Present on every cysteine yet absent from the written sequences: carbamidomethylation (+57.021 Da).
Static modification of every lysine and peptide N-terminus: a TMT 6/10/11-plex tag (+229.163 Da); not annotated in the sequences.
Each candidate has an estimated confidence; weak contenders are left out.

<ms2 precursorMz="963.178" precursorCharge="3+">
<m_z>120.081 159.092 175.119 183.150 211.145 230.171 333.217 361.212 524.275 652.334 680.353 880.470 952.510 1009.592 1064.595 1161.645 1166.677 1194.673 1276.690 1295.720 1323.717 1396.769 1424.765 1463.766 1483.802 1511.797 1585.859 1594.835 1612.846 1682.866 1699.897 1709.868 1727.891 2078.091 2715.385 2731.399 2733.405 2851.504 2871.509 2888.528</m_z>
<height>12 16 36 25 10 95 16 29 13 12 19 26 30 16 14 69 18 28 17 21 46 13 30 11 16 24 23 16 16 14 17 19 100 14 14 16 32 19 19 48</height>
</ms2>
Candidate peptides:
- MYQKGQETSTNPIASIFAWTR (0.99)
Mods: only the fixed ones
Formula: C124[13C]8H205N31[15N]2O37S
Monoisotopic mass: 2886.5104 Da
Explained intensity: 65%
Bonds covered: 14 of 20
Protein: Isocitrate dehydrogenase [NADP] cytoplasmic (IDH1, O75874)
Protein's organism: Homo sapiens
Residues whose order the peaks leave open: G5-Q6, I13-A14, S15-I16, F17-T20
Fragment matches: 120.081 = immonium F, 159.092 = immonium W, 175.119 = y1, 183.150 = int. PI-CO, 211.145 = int. PI, 230.171 = tag ion, 333.217 = a1, 361.212 = b1, 524.275 = b2, 652.334 = b3, 680.353 = y5, 880.470 = y7, 1009.592 = b4, 1064.595 = y9, 1161.645 = y10, 1166.677 = a6, 1194.673 = b6, 1295.720 = a7, 1323.717 = b7, 1396.769 = a8, 1424.765 = b8, 1463.766 = y13, 1483.802 = a9, 1511.797 = b9, 1594.835 = b10-H2O, 1612.846 = b10, 1709.868 = b11-NH3

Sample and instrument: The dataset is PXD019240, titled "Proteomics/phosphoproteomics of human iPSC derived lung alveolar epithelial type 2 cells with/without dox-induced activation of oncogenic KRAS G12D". The sample was sourced from Homo sapiens. Human iPSC-derived alveolar epithelial type 2 cells (iAEC2s) engineered with a doxycycline-inducible oncogenic KRAS G12D cassette were used to model the earliest events of lung adenocarcinoma initiation. Dox-exposed and vehicle-exposed cells were compared by TMT-labelled deep proteomics and phosphoproteomics; all eight samples were pooled in one TMT set, so every run holds both conditions. Experimental condition: strain: iPSC line with NKX2-1 GFP and SFTPC tdTomato reporters; material: iPSC-derived alveolar epithelial type 2 cells; genotype: doxycycline-inducible KRAS G12D in AAVS1; extract: whole proteome; tmt mix: doxycycline vs vehicle. Protein cleavage by trypsin. Acquisition instrument: Q Exactive HF-X. The software merged each recognised isotope cluster into one peak at charge 1.